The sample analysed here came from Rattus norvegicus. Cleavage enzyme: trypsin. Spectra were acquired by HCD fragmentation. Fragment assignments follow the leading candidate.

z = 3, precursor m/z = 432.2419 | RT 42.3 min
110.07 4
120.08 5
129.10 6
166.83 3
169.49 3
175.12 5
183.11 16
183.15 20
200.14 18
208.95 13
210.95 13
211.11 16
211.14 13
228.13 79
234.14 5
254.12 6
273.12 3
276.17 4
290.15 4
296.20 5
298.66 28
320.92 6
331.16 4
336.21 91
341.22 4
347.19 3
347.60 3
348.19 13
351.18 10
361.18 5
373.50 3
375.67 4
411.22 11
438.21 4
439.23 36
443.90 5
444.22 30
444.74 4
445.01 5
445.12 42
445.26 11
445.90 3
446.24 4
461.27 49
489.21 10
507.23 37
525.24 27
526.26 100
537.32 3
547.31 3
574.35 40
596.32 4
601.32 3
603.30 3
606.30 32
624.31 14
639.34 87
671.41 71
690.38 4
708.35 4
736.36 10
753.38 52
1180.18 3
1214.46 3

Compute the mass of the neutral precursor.
Computed: 1293.704 Da. Method: (m/z − 1.00728) × 3.

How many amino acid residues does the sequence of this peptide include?
Length: 12 residues.

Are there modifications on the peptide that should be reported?
None to report.

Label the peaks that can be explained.
234.14 y(2), 348.19 y(3), 461.27 y(4), 574.35 y(5), 671.41 y(6), 336.21 y(6)^2+, 351.18 b(3), 438.21 b(4), 525.24 b(5), 624.31 b(6), 361.18 b(7)^2+, 129.10 y(1)-H2O, 331.16 y(3)-NH3, 507.23 b(5)-H2O, 254.12 b(5)-H2O^2+, 606.30 b(6)-H2O, 596.32 a(6), 341.22 LLN internal, 110.07 imm H

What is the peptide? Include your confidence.
1. NVHSSVPLLNSK, probability 99%

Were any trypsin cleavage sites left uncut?
It has none.

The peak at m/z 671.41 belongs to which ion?
m/z 671.41 represents y(6), namely the last 6 residues (PLLNSK), charge 1+.

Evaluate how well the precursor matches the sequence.
Computed m/z 432.2420, giving -0.2 ppm error.

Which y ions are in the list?
y2, y3, y4, y5 and y6.